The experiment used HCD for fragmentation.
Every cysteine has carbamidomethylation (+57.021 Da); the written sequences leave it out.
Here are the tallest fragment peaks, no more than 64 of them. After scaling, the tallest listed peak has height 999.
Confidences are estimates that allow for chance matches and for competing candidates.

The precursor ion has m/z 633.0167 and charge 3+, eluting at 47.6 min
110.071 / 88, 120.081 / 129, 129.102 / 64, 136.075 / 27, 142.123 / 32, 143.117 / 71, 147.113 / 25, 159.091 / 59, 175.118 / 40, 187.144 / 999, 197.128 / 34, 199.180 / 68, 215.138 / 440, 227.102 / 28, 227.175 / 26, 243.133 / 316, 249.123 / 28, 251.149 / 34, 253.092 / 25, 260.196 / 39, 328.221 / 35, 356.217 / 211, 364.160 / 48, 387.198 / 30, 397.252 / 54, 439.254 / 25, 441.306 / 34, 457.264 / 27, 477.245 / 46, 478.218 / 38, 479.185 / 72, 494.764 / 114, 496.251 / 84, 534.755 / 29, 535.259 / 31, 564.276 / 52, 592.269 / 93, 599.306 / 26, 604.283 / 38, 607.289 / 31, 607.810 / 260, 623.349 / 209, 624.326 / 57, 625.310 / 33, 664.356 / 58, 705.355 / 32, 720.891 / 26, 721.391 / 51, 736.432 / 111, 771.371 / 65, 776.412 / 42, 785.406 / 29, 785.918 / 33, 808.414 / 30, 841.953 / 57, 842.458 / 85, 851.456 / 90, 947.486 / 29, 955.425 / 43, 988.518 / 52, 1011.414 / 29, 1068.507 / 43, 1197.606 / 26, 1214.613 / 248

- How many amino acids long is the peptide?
  16 residues long.

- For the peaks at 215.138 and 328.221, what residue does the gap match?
  For a gap of 113.083, the match is leucine or isoleucine (L/I), with residue mass 113.084.

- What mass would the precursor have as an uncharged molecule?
  1896.028 Da, the result of (m/z minus 1.00728) times 3.

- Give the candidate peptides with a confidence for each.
  1. TLLELLPEHDLPEHLK (confident)

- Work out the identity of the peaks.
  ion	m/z
imm H	110.07
y1-H2O	129.10
y1	147.11
a2	187.14
b2-H2O	197.13
int. LL-CO	199.18
b2	215.14
int. PE	227.10
int. LL	227.18
int. LE	243.13
int. HL	251.15
int. HD	253.09
y2	260.20
b3	328.22
int. LLE	356.22
int. PEH	364.16
y3	397.25
b4-H2O	439.25
b4	457.26
int. LPEH	477.25
int. PEHD	479.19
y8^2+	494.76
int. PEHDL	592.27
y10-NH3^2+	599.31
y10^2+	607.81
y5	623.35
y11^2+	664.36
y12^2+	720.89
y6	736.43
y13-H2O^2+	776.41
y13^2+	785.41
y14^2+	841.95
y14^2+ M+1	842.46
y7	851.46
y8	988.52
y10	1214.61

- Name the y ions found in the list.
  y1, y2, y3, y5, y6, y7, y8, y10, y11, y12, y13 and y14.

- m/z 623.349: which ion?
  Assignment for m/z 623.349: y5, i.e. the last 5 residues (PEHLK), charge 1+.